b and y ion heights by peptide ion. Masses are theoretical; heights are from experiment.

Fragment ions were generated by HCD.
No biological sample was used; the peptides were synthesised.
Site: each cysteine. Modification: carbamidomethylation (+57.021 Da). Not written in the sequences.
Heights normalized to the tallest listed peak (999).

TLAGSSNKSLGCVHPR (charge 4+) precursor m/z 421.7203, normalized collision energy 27
175.119 50 y1
205.119 70 y3++
215.139 270 b2
254.653 30 y4++
272.172 310 y2
286.176 10 b3
334.668 40 y5++
363.179 100 y6++
409.231 280 y3
418.884 50 y11+++
419.721 40 y7++
447.895 180 y12+++
463.237 80 y8++
466.902 360 y13+++
490.581 999 y14+++
508.299 120 y4
527.285 100 y9++
528.275 20 y15+++
584.306 120 y10++
627.822 170 y11++
668.330 80 y5
671.338 280 y12++
699.849 470 y13++
725.351 220 y6
735.368 80 y14++
838.435 60 y7
925.467 120 y8

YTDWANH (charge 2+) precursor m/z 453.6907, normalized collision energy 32
156.077 999 y1
265.118 140 b2
270.120 809 y2
341.157 579 y3
372.159 60 y6++
380.145 60 b3
527.236 410 y4
642.263 559 y5
743.311 450 y6

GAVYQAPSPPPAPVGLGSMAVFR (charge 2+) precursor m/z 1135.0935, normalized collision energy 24
175.119 40 y1
228.134 80 b3
322.187 80 y2
391.198 90 b4
421.256 30 y3
492.293 30 y4
519.256 120 b5
590.293 699 b6
623.333 20 y5
687.346 50 b7
699.882 40 y14++
710.365 20 y6
748.408 759 y15++
767.387 70 y7
774.378 270 b8
791.924 40 y16++
840.451 529 y17++
871.431 50 b9
875.969 340 y18++
937.492 60 y9
939.998 80 y19++
968.484 30 b10
1021.530 80 y20++
1071.064 10 y21++
1133.614 210 y11
1136.573 90 b12
1204.651 10 y12
1301.703 60 y13
1332.695 40 b14
1398.756 180 y14
1495.809 729 y15
1502.800 40 b16
1582.841 70 y16
1679.894 999 y17
1750.931 130 y18
1878.990 20 y19
1948.000 30 b21

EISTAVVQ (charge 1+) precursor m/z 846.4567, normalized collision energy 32
147.076 611 y1
243.134 343 b2
246.145 775 y2
330.166 134 b3
345.213 104 y3
431.214 149 b4
502.251 999 b5
601.319 641 b6

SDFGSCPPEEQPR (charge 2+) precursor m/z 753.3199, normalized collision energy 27
203.066 30 b2
272.172 80 y2
350.135 40 b3
378.188 10 y6++
400.230 50 y3
407.156 60 b4
426.714 160 y7++
494.188 70 b5
506.729 70 y8++
529.273 30 y4
652.290 70 y11++
654.219 90 b6
658.315 10 y5
751.272 10 b7
755.368 120 y6
852.421 999 y7
1012.452 150 y8
1099.484 70 y9
1156.505 100 y10

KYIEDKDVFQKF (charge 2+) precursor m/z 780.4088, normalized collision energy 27
292.166 125 b2
294.181 500 y2
405.250 125 b3
422.240 125 y3
534.292 62 b4
569.308 125 y4
633.822 125 b10++
634.830 187 y10++
649.319 187 b5
668.377 125 y5
697.869 999 b11++
716.361 312 y11++
777.414 125 b6
783.404 62 y6
892.441 125 b7
911.499 125 y7
991.509 250 b8
1026.526 187 y8
1138.578 375 b9
1155.568 312 y9
1266.636 500 b10
1268.652 250 y10
1431.715 125 y11